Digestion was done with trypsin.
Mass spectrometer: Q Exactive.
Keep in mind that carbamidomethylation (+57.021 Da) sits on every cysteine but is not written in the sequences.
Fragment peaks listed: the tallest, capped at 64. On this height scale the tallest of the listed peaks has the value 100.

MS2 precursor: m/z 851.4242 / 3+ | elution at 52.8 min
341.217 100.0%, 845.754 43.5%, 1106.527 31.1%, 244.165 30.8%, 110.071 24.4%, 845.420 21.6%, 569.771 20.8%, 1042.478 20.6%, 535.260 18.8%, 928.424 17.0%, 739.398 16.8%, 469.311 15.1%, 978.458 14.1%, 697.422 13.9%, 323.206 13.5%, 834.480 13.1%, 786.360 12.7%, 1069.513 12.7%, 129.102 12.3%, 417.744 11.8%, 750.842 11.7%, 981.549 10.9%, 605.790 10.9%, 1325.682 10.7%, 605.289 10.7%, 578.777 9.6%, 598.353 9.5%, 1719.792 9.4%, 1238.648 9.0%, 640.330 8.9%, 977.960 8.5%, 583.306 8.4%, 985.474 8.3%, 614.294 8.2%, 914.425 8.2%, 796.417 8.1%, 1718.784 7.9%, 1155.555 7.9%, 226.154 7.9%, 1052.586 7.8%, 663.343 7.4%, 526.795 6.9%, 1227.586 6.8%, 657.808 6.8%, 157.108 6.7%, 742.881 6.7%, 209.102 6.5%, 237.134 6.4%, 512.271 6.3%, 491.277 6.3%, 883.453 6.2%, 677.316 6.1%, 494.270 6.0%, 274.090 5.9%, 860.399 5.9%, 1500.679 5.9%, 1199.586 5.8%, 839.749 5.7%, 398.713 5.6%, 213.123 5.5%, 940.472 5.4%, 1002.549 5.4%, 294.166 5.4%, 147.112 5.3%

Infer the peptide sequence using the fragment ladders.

The precursor ion at m/z 851.4242 carries charge 3+, so its neutral mass is 2551.251 Da.

y series, read from the C-terminus, starting from water plus a proton (19.018):
y1 147.112: +128.094 = K
y2 244.165: +97.053 = P
y3 341.217: +97.052 = P
y4 469.311: +128.094 = K
y5 598.353: +129.042 = E
y6 697.422: +99.069 = V
y7 834.480: +137.058 = H
y8 981.549: +147.069 = F
y9 1052.586: +71.037 = A
y? 1238.648: +186.062 = a gap that fits W, or A + D, or E + G (order open)
y? 1325.682: +87.034 = S
From the last y ion to the whole peptide (MH+): 1226.58 = a gap (residues unknown)

From a start of one proton (1.007), the b ions read from the N-terminal end:
b2 294.166: +293.159 = a gap that fits H + R (order open)
b4 512.271: +218.105 = a gap that fits A + F (order open)
b5 583.306: +71.035 = A
b6 640.330: +57.024 = G
b7 739.398: +99.068 = V
b8 796.417: +57.019 = G
b9 883.453: +87.036 = S
b10 940.472: +57.019 = G
b11 1069.513: +129.041 = E
b13 1227.586: +158.073 = a gap that fits A + S, or G + T (order open)
b? 1500.679: +273.093 = a gap that fits S + W (order open)
b? 1718.784: +218.105 = a gap that fits A + F (order open)

Putting the steps together: (293.159 Da)(218.105 Da)AGVGSGE(158.073 Da)S(186.062 Da)AFHVEKPPK. This is not a full sequence.

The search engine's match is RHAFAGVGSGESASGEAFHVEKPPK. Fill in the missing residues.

293.159 Da is RH, whose residues add up to 293.160.
218.105 Da is AF, whose residues add up to 218.106.
158.073 Da is SA, whose residues add up to 158.069.
186.062 Da is GE, whose residues add up to 186.064.
The whole peptide comes to 2551.257 Da, against 2551.251 measured.

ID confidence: near certain, 99%
Ions assigned:
110.071 → H immonium
129.102 → y1-H2O+
147.112 → y1+
209.102 → internal HA
226.154 → y2-H2O+
237.134 → internal HV
244.165 → y2+
294.166 → b2+
323.206 → y3-H2O+
341.217 → y3+
398.713 → b8++
417.744 → y7++
469.311 → y4+
491.277 → y8++
494.270 → internal HVEK
512.271 → b4+
526.795 → y9++
535.260 → b11++
569.771 → b12-H2O++
578.777 → b12++
583.306 → b5+
598.353 → y5+
605.289 → b13-H2O++
605.790 → b13-H2O++ iso1
614.294 → b13++
640.330 → b6+
657.808 → b14++
663.343 → y12++
677.316 → b15-H2O++
697.422 → y6+
739.398 → b7+
750.842 → b16++
786.360 → b17++
796.417 → b8+
834.480 → y7+
845.420 → prec-H2O+++
845.754 → prec-NH3+++
883.453 → b9+
928.424 → b19++
940.472 → b10+
977.960 → b20++
978.458 → b20++ iso1
981.549 → y8+
985.474 → y20++
1042.478 → b21++
1052.586 → y9+
1069.513 → b11+
1106.527 → b22++
1199.586 → a13+
1227.586 → b13+
1238.648 → y11+
1325.682 → y12+
1500.679 → b16+
1718.784 → b18+
1719.792 → b18+ iso1